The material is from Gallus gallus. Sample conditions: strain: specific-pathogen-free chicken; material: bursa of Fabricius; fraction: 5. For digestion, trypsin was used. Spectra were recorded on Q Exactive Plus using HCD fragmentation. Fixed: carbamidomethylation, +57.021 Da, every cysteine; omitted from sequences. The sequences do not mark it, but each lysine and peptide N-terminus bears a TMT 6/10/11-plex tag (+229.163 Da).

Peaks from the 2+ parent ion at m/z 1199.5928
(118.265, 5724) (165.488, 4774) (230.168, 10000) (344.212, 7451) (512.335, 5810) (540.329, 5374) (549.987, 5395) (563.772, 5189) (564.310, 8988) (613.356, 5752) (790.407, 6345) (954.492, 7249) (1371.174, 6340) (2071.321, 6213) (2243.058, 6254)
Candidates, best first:
1) GGPVEGLDFSEYQPELFER (0.90)
PTMs: only the fixed ones; Monoisotopic mass: 2397.1691 Da; Precursor mass error: +0.8 ppm; Matched intensity: 53%; Backbone bonds with an ion: 5 of 18; Protein match: Collagen alpha-3(VI) chain (COL6A3, P15989); Protein positions: 1900-1918; Protein's organism: Gallus gallus
Fragment assignments:
m/z 230.168: intact tag
m/z 344.212: b2
m/z 512.335: a4
m/z 540.329: b4
m/z 564.310: y4
m/z 790.407: y6
m/z 954.492: b8